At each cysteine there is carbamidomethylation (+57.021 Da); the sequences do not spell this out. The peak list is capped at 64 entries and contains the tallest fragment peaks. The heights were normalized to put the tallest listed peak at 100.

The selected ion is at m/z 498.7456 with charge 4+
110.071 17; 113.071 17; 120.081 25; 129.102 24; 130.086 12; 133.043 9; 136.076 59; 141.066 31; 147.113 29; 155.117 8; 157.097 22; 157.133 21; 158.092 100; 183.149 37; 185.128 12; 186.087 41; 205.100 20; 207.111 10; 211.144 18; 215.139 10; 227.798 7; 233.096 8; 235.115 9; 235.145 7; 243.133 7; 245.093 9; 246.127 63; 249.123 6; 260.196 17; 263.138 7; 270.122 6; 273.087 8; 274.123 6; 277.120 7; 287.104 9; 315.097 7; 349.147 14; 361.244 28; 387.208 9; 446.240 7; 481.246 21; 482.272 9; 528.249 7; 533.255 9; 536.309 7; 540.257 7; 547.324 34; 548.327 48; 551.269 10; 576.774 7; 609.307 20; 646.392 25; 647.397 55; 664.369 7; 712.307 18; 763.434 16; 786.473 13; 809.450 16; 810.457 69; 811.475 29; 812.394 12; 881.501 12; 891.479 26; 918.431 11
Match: CLPIELNPHSFDSPHTK 90%
Molecular formula: C88H134N24O27S
Matched intensity: 18%
Cleavages seen: 6 of 16
Protein match: Activating signal cointegrator 1 complex subunit 3 (Ascc3, E9PZJ8)
Residues the ladder does not order: C1-L2, P3-N7, S10-S13, P14-T16
Fragment assignments:
110.071,Imm-H
120.081,Imm-F
129.102,y1-H2O
130.086,y1-NH3
133.043,a1
147.113,y1
246.127,a2
274.123,b2
482.272,y4
528.249,y9 2+
576.774,y10 2+
918.431,y8
Probable co-eluting peptide: NAYVWTLK (2+), giving b2 186.087, y2 260.196, y3 361.244, y4 547.324, y5 646.392, y6 809.450

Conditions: The sample was prepared from Mus musculus. Protease for the digest: trypsin. Instrument = Orbitrap Exploris 480; fragmentation = HCD.